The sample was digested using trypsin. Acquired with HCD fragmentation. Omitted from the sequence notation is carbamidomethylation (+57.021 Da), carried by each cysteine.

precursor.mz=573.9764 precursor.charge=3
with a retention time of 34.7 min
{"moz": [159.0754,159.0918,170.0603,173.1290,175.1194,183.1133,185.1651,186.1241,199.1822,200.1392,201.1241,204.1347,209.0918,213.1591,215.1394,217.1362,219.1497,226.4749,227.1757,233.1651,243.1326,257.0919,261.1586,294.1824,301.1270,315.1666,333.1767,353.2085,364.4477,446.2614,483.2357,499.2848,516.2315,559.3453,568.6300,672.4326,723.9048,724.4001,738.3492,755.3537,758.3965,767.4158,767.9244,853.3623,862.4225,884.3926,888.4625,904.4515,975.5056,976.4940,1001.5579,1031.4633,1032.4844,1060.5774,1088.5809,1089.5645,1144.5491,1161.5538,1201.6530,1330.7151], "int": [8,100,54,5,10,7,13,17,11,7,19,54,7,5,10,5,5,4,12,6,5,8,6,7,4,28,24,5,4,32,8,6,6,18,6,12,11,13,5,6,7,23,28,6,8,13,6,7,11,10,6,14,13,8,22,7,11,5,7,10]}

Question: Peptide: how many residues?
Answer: Its length is 14 residues.

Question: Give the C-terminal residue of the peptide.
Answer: Lysine [K].

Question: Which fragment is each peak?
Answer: 159.0918 [Imm-W], 186.1241 [y2-H2O], 199.1822 [LI-CO internal], 204.1347 [y2], 215.1394 [IE-CO internal], 227.1757 [LI internal], 233.1651 [FL-CO internal], 243.1326 [IE internal], 261.1586 [FL internal], 315.1666 [y3-H2O], 333.1767 [y3], 446.2614 [y4], 483.2357 [b4-H2O], 516.2315 [b8-NH3++], 559.3453 [y5], 672.4326 [y6], 723.9048 [y12++], 724.4001 [y12++ M+1], 755.3537 [b6-NH3], 767.4158 [y13++], 767.9244 [y13++ M+1], 884.3926 [b7-NH3], 1031.4633 [b8-NH3], 1144.5491 [b9-NH3], 1201.6530 [y10-H2O]

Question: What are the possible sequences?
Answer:
- WSNIRDEFLIIEGK, 99%

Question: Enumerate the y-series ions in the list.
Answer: y2, y3, y4, y5, y6, y12 and y13.

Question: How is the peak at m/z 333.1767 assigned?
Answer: m/z 333.1767 is identified as y3, representing the last 3 residues (EGK), charge 1+.